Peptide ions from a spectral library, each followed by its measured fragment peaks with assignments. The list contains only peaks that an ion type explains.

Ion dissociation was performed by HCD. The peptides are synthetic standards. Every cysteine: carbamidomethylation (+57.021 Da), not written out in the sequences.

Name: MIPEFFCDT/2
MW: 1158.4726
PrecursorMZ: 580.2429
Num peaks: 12
120.065 34 y1
120.080 60 Imm-F
217.081 64 y2-H2O
217.136 100 a2
235.092 57 y2
245.130 48 b2
395.124 60 y3
542.189 31 y4
765.364 69 b6
897.343 39 y7-H2O
915.354 59 y7
925.392 37 b7
Confidence: 99%